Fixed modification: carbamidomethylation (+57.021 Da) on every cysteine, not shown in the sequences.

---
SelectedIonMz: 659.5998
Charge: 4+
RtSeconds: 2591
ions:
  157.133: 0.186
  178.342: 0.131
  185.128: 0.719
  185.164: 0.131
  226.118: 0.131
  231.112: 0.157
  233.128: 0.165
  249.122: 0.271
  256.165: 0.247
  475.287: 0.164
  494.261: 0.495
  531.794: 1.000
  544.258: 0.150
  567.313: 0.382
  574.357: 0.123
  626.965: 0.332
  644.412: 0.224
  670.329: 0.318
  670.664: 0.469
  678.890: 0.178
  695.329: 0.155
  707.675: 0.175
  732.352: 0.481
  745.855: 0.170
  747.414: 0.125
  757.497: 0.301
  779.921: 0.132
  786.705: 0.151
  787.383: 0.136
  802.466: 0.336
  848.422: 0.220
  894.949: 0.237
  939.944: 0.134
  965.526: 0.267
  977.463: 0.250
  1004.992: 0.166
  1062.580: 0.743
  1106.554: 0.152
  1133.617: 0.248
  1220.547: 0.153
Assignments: 494.261: y4 | 695.329: y12^2 | 745.855: y13^2 | 939.944: y17^2 | 626.965: y17^3 | 644.412: b6 | 757.497: b7
Assignment: KVVIFGLPGAYTGVCSQQHVPSYK 60%
Observed mass: 2634.370 Da
Probable second peptide in the scan: IAAPYDLVVQTK, charge 2, m/z 659.38; its peaks: 185.128: b2 | 256.165: b3 | 475.287: y4 | 574.357: y5 | 802.466: y7 | 965.526: y8 | 1062.580: y9 | 1133.617: y10

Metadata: Species: Arabidopsis thaliana. Conditions of this sample: material: whole seedlings; time: 11 days old. Proteolysis was carried out with trypsin. MS instrument: Orbitrap Fusion Lumos | fragmentation: HCD.